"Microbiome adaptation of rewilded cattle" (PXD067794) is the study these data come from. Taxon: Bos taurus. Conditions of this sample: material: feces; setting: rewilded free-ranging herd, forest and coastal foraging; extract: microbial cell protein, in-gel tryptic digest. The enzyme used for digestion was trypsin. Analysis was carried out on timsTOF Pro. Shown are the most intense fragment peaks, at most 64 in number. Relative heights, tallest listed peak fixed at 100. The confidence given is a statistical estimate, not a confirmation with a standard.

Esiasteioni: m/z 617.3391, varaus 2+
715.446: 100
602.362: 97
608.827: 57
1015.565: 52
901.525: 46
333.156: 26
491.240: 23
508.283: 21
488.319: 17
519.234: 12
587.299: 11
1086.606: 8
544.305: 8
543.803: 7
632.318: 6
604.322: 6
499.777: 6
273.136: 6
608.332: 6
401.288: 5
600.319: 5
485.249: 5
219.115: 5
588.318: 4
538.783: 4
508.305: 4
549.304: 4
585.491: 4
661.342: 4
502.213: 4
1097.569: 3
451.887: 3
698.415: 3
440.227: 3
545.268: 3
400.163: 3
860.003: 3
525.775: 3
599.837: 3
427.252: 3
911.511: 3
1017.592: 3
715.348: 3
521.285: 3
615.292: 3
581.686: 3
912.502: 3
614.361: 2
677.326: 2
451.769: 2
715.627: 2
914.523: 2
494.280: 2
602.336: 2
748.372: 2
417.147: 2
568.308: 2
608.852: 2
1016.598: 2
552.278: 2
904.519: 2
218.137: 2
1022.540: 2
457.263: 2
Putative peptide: FANWINSIIR (prob. 99%)
Modifications: none | Formula: C58H88N16O14 | Calculated monoisotopic mass: 1232.6666 Da | Precursor error: -2.4 ppm | Matched intensity: 80% | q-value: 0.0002 | Protein match: Elastase, neutrophil expressed (ELANE, G3MWP1) | Taxon: Bos taurus | Measured neutral mass: 1232.664 Da | Order taken from the database: I8-R10
Annotated peaks:
219.115 → b2
333.156 → b3
401.288 → y3
485.249 → internal ANWI
488.319 → y4
491.240 → a4
499.777 → y8-NH3++
502.213 → b4-NH3
508.283 → y8++
519.234 → b4
543.803 → y9++
544.305 → y9++ 13C
602.362 → y5
604.322 → a5
608.332 → precursor-H2O++
608.827 → precursor-NH3++
615.292 → b5-NH3
632.318 → b5
698.415 → y6-NH3
715.446 → y6
901.525 → y7
1015.565 → y8
1086.606 → y9